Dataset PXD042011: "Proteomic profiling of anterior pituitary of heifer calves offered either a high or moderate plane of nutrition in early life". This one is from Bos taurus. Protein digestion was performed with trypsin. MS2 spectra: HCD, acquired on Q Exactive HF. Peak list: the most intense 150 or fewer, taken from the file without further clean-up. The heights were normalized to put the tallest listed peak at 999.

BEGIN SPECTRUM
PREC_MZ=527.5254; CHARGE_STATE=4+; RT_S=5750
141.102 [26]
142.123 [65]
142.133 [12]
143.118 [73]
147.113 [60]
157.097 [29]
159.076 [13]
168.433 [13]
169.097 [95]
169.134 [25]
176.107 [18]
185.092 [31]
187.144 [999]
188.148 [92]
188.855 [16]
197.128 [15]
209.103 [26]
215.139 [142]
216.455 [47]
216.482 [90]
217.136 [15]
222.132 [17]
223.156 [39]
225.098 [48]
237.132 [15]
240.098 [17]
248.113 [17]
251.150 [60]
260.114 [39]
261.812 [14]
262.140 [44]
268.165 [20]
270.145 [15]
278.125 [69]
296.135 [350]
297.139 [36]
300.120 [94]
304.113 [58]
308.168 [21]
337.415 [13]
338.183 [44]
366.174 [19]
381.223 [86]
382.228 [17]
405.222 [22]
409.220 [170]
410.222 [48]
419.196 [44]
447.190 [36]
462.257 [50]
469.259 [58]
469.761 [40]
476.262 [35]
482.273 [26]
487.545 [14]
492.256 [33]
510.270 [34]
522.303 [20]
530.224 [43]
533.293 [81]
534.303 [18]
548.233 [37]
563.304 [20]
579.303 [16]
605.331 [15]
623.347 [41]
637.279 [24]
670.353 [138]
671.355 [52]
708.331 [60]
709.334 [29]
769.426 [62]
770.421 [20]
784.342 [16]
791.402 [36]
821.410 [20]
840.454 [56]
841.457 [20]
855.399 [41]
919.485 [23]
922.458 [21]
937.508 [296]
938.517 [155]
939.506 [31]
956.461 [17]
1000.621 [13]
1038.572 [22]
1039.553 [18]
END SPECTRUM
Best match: TLASHLPSDFTPAVHASLDK
Chance of being right: 99%
Modifications: none | Mass error: -1.0 ppm | Bond coverage: 13 of 19 | Measured neutral mass: 2106.072 Da | Specificity: one end was not made by the enzyme
Matched peaks: 141.102 -> internal PA-CO | 147.113 -> y1 | 157.097 -> internal PS-CO | 159.076 -> internal AS | 169.097 -> internal PA | 185.092 -> internal PS | 187.144 -> a2 | 188.148 -> a2+i | 197.128 -> b2-H2O | 209.103 -> internal HA | 215.139 -> b2 | 223.156 -> internal HL-CO | 225.098 -> internal SH | 251.150 -> internal HL | 262.140 -> y2 | 268.165 -> b3-H2O | 270.145 -> internal TPA | 278.125 -> internal ASH-H2O | 296.135 -> internal ASH | 297.139 -> internal ASH+i | 300.120 -> internal PSD | 338.183 -> internal SHL | 405.222 -> internal PAVH | 409.220 -> internal LASH | 410.222 -> internal LASH+i | 447.190 -> internal PSDF | 462.257 -> y4 | 469.259 -> y9^2 | 469.761 -> y9^2+i | 476.262 -> internal PAVHA | 482.273 -> a5 | 492.256 -> b5-H2O | 510.270 -> b5 | 533.293 -> y5 | 548.233 -> internal PSDFT | 623.347 -> b6 | 670.353 -> y6 | 671.355 -> y6+i | 769.426 -> y7 | 840.454 -> y8 | 841.457 -> y8+i | 922.458 -> b9 | 937.508 -> y9 | 938.517 -> y9+i | 1038.572 -> y10